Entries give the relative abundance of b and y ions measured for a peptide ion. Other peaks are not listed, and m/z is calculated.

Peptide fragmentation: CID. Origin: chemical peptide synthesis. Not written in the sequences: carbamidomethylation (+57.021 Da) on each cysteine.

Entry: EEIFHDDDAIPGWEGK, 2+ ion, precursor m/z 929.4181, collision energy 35
333.18 <1.0> "y3"
372.18 <1.0> "b3"
519.26 <2.0> "y4"
576.28 <3.0> "y5"
601.77 <2.0> "y11++"
656.30 <7.0> "b5"
670.30 <8.0> "y12++"
673.33 <100.0> "y6"
743.83 <9.0> "y13++"
771.33 <4.0> "b6"
786.41 <5.0> "y7"
800.38 <6.0> "y14++"
856.37 <1.0> "b15++"
857.45 <9.0> "y8"
864.90 <3.0> "y15++"
886.36 <6.0> "b7"
972.48 <4.0> "y9"
1001.38 <9.0> "b8"
1072.42 <11.0> "b9"
1087.51 <4.0> "y10"
1185.51 <66.0> "b10"
1202.53 <9.0> "y11"
1282.56 <1.0> "b11"
1339.59 <8.0> "y12"
1486.66 <2.0> "y13"
1525.66 <2.0> "b13"
1654.70 <2.0> "b14"

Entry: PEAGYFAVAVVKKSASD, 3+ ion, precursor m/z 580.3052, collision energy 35
227.10 <7.0> "b2"
298.14 <3.0> "b3"
367.71 <2.0> "y7++"
417.24 <2.0> "y8++"
452.76 <5.0> "y9++"
502.29 <4.0> "y10++"
507.24 <5.0> "y5"
518.22 <1.0> "b5"
537.81 <2.0> "y11++"
611.35 <7.0> "y12++"
635.34 <8.0> "y6"
665.29 <3.0> "b6"
680.88 <1.0> "b13++"
692.88 <5.0> "y13++"
721.39 <20.0> "y14++"
734.40 <10.0> "y7"
736.33 <9.0> "b7"
756.91 <100.0> "y15++"
759.92 <3.0> "b15++"
803.44 <2.0> "b16++"
821.43 <30.0> "y16++"
833.47 <6.0> "y8"
835.40 <4.0> "b8"
904.51 <6.0> "y9"
906.44 <5.0> "b9"
1003.58 <2.0> "y10"
1005.50 <2.0> "b10"

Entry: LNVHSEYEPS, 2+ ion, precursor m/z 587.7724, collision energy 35
203.10 <32.0> "y2"
332.15 <2.0> "y3"
464.26 <3.0> "b4"
486.72 <2.0> "b8++"
495.21 <1.0> "y4"
535.25 <22.0> "b9++"
551.29 <6.0> "b5"
680.34 <3.0> "b6"
711.28 <2.0> "y6"
843.40 <9.0> "b7"
972.44 <100.0> "b8"

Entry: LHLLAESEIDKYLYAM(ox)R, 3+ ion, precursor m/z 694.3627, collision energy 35
251.15 <13.0> "b2"
364.23 <12.0> "b3"
393.19 <2.0> "y3"
477.32 <3.0> "b4"
480.75 <4.0> "y7++"
548.36 <3.0> "b5"
556.25 <7.0> "y4"
594.81 <3.0> "y9++"
625.34 <2.0> "b11++"
659.33 <3.0> "y10++"
669.34 <5.0> "y5"
677.40 <6.0> "b6"
702.85 <2.0> "y11++"
706.87 <2.0> "b12++"
763.42 <5.0> "b13++"
764.43 <2.0> "b7"
767.37 <5.0> "y12++"
802.88 <18.0> "y13++"
832.40 <5.0> "y6"
844.95 <2.0> "b14++"
859.43 <35.0> "y14++"
880.47 <1.0> "b15++"
893.47 <2.0> "b8"
915.97 <100.0> "y15++"
960.50 <2.0> "y7"
984.50 <1.0> "y16++"
1006.56 <3.0> "b9"
1121.58 <3.0> "b10"